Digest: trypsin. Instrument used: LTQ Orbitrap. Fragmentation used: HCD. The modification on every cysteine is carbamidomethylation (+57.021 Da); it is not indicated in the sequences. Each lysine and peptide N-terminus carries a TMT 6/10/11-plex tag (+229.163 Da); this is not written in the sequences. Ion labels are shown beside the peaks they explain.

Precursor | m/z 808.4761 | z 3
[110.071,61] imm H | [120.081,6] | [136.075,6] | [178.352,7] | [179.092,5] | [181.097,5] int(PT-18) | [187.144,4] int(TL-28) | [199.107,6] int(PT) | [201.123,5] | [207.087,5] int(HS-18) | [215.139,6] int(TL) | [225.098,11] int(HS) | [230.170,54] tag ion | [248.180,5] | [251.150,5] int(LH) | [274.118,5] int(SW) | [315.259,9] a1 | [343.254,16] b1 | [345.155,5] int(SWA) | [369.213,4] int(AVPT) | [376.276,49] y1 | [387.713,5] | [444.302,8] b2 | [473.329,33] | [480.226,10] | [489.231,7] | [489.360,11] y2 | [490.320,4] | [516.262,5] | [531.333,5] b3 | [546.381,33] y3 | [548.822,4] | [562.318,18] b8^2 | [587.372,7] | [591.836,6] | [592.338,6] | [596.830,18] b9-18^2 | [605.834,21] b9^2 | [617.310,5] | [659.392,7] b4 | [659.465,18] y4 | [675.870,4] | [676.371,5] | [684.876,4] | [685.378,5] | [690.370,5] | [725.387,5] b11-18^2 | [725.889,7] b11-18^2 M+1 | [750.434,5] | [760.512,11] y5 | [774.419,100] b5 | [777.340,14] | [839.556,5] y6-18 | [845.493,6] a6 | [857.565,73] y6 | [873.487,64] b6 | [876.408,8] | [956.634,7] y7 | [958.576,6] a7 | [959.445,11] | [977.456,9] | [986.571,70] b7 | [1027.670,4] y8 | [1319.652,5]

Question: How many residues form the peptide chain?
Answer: Its length is 18 residues.

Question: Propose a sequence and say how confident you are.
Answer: ITSQDVLHSWAVPTLGLK
Match confidence: 0.99

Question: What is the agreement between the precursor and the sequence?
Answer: Expected m/z 808.4736; deviation +3.1 ppm.